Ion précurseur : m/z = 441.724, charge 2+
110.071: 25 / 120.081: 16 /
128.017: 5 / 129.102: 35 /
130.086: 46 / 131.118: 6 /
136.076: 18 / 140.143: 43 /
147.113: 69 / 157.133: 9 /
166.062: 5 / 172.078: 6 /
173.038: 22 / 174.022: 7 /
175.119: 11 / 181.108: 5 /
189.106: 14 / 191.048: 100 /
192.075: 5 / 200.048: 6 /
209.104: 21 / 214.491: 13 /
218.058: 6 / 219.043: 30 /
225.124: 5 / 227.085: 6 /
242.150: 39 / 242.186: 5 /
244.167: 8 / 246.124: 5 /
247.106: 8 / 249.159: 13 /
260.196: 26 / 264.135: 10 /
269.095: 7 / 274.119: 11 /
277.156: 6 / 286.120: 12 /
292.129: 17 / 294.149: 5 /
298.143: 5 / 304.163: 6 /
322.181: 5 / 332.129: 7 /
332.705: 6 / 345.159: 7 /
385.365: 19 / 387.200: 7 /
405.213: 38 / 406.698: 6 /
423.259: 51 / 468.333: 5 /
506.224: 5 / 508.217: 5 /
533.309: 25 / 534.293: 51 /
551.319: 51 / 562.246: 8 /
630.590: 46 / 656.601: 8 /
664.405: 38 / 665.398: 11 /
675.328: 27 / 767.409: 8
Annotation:
147.113  y1 +K
260.196  y2 +I
423.259  y3 +Y
551.319  y4 +Q
664.405  y5 +I
332.705  y5²⁺
767.409  y6 +C
219.043  b2 +DC
332.129  b3 +I
129.102  y1-H2O
130.086  y1-NH3
242.186  y2-H2O
533.309  y4-H2O
534.293  y4-NH3
191.048  a2
242.150  int IQ
249.159  int YI-CO
264.135  int QY-CO
277.156  int YI
292.129  int QY
345.159  int CIQ
405.213  int IQY
136.076  Imm-Y
Leading candidate: DCIQYIK 0.99
Mods: none; Formula: C39H63N9O12S; Theoretical neutral mass: 881.4317 Da; Share of listed intensity explained: 61%; Cleavages seen: 6 of 6; Taxon: Homo sapiens; Neutral mass: 881.433 Da; Order not shown by the fragments: none

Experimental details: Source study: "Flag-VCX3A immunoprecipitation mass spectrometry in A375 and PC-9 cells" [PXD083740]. The sample material stems from Homo sapiens. Conditions of this sample: material: nuclear extract; genotype: doxycycline-inducible 3xFlag-VCX3A; extract: anti-Flag immunoprecipitate. Digest: trypsin. The measurements used Q Exactive HF as the mass spectrometer and HCD for fragmentation.